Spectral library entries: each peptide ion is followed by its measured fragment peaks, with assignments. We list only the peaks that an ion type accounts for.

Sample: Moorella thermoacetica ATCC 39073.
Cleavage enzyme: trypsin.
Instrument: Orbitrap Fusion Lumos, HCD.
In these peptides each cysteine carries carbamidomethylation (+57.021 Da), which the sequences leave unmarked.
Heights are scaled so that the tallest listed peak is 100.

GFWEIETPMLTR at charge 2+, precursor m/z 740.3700
847.435  100 y7
960.518  90 y8
159.092  88 imm(W)
1089.562  55 y9
718.392  51 y6
617.345  50 y5
316.129  34 int. WE
391.176  22 b3
520.219  18 b4
1071.548  15 y9-H2O
177.102  13 a2
829.423  11 y7-H2O
1275.641  10 y10
175.119  8 y1
288.134  8 int. WE-CO
187.087  8 b2-H2O
600.321  7 y5-NH3
120.081  7 imm(F)
492.224  7 a4
205.097  5 b2
942.503  5 y8-H2O
276.166  5 y2
429.213  4 int. WEI
373.167  4 b3-H2O
633.303  4 b5
389.251  3 y3
342.185  3 int. PML
229.101  3 int. PM
502.209  2 b4-H2O
Confidence in the match: 99%

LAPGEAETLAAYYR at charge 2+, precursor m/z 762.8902
1243.596  100 y11
857.452  98 y7
1057.531  87 y9
986.495  81 y8
284.124  62 int. PGE
643.321  58 y5
670.828  54 y12²⁺
756.405  50 y6
155.082  40 int. PG
355.161  39 int. APGE
1340.653  39 y12
1186.573  33 y10
572.284  32 y4
484.206  27 int. PGEAE
175.119  17 y1
501.245  16 y3
157.134  13 a2
136.076  13 imm(Y)
661.822  11 y12-H2O²⁺
338.183  11 y2
258.108  9 int. GEA
Confidence in the match: 99%

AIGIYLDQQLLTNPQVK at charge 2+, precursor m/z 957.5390
471.293  100 y4
242.150  62 b3
686.384  36 y6
1283.696  33 y11
799.469  31 y7
327.240  30 a4
136.076  29 imm(Y)
912.552  28 y8
585.337  27 y5
157.134  25 a2
1559.847  24 y13
226.119  24 int. PQ
1396.776  22 y12
334.176  21 int. GIY
185.128  19 b2
325.187  18 int. PQV
355.236  17 b4
1168.679  15 y10
1040.611  15 y9
277.154  15 int. IY
249.160  14 int. IY-CO
1151.653  13 y10-NH3
485.237  13 int. LDQQ
490.304  12 a5
518.301  11 b5
246.181  11 y2
568.314  9 y5-NH3
Confidence in the match: 99%

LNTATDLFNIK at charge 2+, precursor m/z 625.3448
850.467  100 y7
1022.552  50 y9
228.134  49 b2
921.504  40 y8
120.081  30 imm(F)
147.113  28 y1
749.421  25 y6
129.103  24 y1-H2O
311.172  24 b3-H2O
634.397  22 y5
374.241  21 y3
521.309  20 y4
211.108  19 b2-NH3
329.183  17 b3
260.197  15 y2
200.138  14 a2
502.774  14 y9-H2O²⁺
216.098  13 int. NT
130.087  13 y1-NH3
Confidence in the match: 99%